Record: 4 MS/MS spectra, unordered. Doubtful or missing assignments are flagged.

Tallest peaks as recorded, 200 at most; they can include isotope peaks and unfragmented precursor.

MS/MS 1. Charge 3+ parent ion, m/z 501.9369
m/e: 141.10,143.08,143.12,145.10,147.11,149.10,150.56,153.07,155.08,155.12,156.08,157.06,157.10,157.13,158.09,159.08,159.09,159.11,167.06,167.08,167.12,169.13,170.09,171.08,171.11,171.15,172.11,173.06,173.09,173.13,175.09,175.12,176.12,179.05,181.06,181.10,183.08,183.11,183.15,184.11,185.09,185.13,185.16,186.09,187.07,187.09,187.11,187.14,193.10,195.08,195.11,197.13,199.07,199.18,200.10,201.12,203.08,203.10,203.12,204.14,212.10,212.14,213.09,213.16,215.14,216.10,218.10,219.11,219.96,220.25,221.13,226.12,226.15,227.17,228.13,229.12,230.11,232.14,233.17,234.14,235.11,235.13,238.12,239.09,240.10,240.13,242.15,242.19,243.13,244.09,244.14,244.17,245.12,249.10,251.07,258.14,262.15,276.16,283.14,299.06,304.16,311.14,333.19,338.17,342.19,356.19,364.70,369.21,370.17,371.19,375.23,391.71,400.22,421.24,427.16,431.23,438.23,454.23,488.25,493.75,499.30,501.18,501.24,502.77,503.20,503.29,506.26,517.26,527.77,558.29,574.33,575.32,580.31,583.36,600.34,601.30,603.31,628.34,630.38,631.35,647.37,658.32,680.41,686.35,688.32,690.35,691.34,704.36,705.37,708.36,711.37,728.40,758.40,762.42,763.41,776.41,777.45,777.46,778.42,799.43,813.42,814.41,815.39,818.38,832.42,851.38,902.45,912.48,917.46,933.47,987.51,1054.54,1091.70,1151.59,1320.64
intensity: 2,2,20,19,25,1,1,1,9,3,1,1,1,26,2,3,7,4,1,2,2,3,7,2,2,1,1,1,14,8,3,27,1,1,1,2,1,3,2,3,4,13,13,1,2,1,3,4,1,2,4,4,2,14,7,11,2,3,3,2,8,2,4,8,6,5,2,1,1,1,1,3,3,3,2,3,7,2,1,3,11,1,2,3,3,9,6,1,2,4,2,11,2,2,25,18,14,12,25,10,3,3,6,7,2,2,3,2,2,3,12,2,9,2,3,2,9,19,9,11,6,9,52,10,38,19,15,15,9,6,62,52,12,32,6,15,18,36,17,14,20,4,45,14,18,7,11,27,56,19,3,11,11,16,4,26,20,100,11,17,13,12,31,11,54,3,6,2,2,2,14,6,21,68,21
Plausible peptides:
1. (cam)-IKETAQAMAQLSR: less likely
2. IK(cam)ETAQAMAQLSR: less likely
Interpreted peaks under the best match: b2-H2O 2+ = 141.10, a1 = 143.12, y1-NH3 = 158.09, b1 = 171.11, y1 = 175.12, y1 iso1 = 176.12, y2-H2O = 244.14, y2-NH3 = 245.12, y2 = 262.15, b6-NH3 2+ = 356.19, b6 2+ = 364.70, y3 = 375.23, b7-NH3 2+ = 391.71, b7 2+ = 400.22, y9 2+ = 488.25, y5 = 574.33, b5 = 600.34, y6 = 705.37, b6-NH3 = 711.37, b6 = 728.40, y7-H2O = 758.40, y7 = 776.41, b7 = 799.43

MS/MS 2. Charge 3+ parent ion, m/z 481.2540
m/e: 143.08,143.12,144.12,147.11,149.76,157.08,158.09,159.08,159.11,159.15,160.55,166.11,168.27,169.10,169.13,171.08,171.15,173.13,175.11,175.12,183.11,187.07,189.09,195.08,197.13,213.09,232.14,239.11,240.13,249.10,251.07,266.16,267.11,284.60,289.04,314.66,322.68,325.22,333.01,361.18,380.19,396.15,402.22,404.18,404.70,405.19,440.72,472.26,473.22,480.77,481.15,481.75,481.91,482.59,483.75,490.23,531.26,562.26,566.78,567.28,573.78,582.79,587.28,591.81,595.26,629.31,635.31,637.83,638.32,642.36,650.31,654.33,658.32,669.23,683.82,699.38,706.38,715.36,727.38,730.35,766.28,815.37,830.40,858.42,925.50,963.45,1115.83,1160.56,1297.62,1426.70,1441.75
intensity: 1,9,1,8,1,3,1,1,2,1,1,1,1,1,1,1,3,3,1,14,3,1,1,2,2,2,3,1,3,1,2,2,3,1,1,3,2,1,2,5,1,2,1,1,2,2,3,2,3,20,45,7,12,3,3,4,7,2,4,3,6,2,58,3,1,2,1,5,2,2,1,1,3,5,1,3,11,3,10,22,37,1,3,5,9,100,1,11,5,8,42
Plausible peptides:
1. MK(me)QEPVKPEEGR: about even
2. MKQE(me)PVKPEEGR: less likely
Source protein: Transforming protein RhoA (RHOA, P61586); Residues: 134-145; Organism: Homo sapiens
Interpreted peaks under the best match: y1-NH3 = 158.09, y1 = 175.12, y2 = 232.14, b5 2+ = 314.66, PVK internal = 325.22, y3 = 361.18, b3 = 402.22, y4 = 490.23, b4 = 531.26, y5 = 587.28, a6 = 699.38, y6 = 715.36, b6 = 727.38

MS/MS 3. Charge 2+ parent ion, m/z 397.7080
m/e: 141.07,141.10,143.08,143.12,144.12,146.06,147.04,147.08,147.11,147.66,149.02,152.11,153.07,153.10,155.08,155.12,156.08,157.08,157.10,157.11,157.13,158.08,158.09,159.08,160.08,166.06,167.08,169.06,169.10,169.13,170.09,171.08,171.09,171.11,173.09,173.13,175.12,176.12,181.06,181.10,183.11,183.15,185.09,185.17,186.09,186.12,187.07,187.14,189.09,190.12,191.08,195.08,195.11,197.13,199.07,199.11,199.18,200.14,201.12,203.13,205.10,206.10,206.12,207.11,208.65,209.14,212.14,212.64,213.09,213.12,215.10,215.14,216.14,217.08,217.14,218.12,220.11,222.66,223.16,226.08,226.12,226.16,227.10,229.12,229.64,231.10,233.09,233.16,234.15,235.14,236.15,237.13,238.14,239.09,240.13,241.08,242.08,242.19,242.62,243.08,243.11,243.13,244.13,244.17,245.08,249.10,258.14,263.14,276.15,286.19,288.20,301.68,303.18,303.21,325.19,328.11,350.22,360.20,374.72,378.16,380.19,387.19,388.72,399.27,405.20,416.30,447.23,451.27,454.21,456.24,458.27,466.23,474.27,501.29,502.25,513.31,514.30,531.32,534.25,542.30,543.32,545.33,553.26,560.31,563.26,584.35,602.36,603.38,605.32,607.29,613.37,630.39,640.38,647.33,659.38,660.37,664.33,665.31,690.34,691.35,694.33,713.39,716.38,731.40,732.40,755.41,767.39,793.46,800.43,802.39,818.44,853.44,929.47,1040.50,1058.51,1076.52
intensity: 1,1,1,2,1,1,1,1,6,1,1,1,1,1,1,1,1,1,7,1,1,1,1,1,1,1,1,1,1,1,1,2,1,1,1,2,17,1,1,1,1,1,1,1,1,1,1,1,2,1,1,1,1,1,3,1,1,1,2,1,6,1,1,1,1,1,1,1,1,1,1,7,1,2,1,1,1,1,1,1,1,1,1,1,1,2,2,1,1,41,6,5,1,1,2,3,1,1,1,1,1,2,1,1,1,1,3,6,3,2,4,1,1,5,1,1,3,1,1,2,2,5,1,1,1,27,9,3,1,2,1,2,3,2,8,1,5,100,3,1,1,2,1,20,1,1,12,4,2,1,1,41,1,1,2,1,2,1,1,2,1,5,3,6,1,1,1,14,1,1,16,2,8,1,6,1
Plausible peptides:
1. TMLSGQR with an M+2 precursor: more likely than not
Interpreted peaks: y1-H2O = 157.11, y1-NH3 = 158.09, y1 = 175.12, y1 iso1 = 176.12, a2 = 205.10, a2 iso1 = 206.10, b2 = 233.09, y2 = 303.18, y3 = 360.20, y4 = 447.23, y5-H2O = 542.30, y5 = 560.31, y6 = 691.35

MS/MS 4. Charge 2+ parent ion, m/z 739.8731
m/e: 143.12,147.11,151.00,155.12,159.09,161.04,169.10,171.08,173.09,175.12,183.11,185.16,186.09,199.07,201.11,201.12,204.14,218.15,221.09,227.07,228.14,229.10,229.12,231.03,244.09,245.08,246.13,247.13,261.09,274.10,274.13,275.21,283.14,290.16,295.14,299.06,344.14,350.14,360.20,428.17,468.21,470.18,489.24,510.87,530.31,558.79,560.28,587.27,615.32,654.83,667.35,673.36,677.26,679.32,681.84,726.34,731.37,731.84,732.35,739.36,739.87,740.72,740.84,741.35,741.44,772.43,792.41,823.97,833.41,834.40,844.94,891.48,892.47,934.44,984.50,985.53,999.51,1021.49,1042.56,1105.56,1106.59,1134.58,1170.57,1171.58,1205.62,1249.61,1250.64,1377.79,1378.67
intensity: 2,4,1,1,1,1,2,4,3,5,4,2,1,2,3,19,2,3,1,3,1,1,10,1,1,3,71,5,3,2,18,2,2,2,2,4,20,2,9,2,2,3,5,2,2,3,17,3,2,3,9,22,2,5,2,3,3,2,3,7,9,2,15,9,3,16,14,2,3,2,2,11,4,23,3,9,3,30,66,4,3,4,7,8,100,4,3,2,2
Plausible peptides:
1. C(cam)IYGGK(fo)VLAEGQR: highly likely
PTMs: carbamidomethylation on C1 and formylation on K6; Theoretical neutral mass: 1477.7347 Da; Precursor mass error: -2.1 ppm; Bond coverage: 9 of 12; Source protein: Protein kinase C-binding protein NELL1 (NELL1, Q92832); Residues: 335-347; Organism: Homo sapiens
Interpreted peaks: y1 = 175.12, GQ internal = 186.09, YG internal = 221.09, a2 = 246.13, a2 iso1 = 247.13, b2 = 274.13, y3 = 360.20, y4 = 489.24, y5 = 560.28, y6 = 673.36, parent-NH3 2+ = 731.37, parent 2+ = 739.87, y7 = 772.43, y9 = 985.53, y10 = 1042.56, y11 = 1205.62

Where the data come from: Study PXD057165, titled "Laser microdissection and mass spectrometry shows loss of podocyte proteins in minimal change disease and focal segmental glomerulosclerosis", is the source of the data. Organism of origin: Homo sapiens. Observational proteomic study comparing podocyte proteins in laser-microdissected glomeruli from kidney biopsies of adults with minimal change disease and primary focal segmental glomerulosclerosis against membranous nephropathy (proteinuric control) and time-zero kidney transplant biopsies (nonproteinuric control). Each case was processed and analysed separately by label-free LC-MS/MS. The protein sample was treated with trypsin for digestion. Which instrument? Q Exactive.